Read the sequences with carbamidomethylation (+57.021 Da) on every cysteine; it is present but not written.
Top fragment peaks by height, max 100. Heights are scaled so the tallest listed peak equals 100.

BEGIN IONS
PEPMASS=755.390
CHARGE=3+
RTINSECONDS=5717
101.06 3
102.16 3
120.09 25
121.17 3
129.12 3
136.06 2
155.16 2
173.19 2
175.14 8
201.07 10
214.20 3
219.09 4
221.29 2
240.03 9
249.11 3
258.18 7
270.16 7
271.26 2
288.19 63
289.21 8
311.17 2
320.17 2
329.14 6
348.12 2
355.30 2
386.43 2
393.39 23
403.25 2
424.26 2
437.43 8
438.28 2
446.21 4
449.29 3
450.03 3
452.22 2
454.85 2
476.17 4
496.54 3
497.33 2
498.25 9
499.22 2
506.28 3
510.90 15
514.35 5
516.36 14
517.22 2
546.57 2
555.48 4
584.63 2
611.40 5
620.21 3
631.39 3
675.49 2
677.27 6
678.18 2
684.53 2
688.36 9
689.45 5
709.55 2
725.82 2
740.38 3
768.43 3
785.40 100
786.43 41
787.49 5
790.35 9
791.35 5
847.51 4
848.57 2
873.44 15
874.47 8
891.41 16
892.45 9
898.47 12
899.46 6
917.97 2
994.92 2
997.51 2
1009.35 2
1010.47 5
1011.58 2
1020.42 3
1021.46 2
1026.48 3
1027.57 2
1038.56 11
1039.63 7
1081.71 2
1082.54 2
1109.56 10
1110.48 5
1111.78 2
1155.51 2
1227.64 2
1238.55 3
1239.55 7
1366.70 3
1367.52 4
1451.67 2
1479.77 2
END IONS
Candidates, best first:
1. IREDYLTFAEQLPGDLDIR (confidence 99%)
Mods: none; Calculated monoisotopic mass: 2263.1485 Da; Matched intensity: 72%; Backbone bonds with an ion: 15 of 18; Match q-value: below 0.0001
Fragment assignments: 120.09 = Imm-F | 136.06 = Imm-Y | 175.14 = y(1) | 288.19 = y(2) | 393.39 = y(7)(2+) | 403.25 = y(3) | 437.43 = b(7)-H2O(2+) | 446.21 = b(7)(2+) | 498.25 = y(4)-H2O | 499.22 = y(4)-H2O 13C | 510.90 = b(8)-H2O(2+) | 514.35 = b(4) | 516.36 = y(4) | 517.22 = y(4) 13C | 555.48 = b(9)(2+) | 631.39 = y(5) | 677.27 = b(5) | 678.18 = b(5) 13C | 688.36 = y(6) | 689.45 = y(6) 13C | 740.38 = b(12)(2+) | 768.43 = y(7)-NH3 | 785.40 = y(7) | 786.43 = y(7) 13C | 790.35 = b(6) | 791.35 = b(6) 13C | 873.44 = b(7)-H2O | 891.41 = b(7) | 892.45 = b(7) 13C | 898.47 = y(8) | 899.46 = y(8) 13C | 1020.42 = b(8)-H2O | 1021.46 = b(8)-H2O 13C | 1026.48 = y(9) | 1027.57 = y(9) 13C | 1038.56 = b(8) | 1039.63 = b(8) 13C | 1109.56 = b(9) | 1110.48 = b(9) 13C | 1238.55 = b(10) | 1366.70 = b(11) | 1479.77 = b(12)

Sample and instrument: Organism: Salmonella phage SPN3US. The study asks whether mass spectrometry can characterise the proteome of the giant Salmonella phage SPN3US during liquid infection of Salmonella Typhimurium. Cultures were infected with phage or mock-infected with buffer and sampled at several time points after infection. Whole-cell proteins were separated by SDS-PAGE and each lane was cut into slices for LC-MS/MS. Experimental condition: material: cells; medium: M9CA medium with glucose. Digest: trypsin. MS instrument: Orbitrap Fusion Lumos. Expect fragment mass errors of up to 0.5 m/z.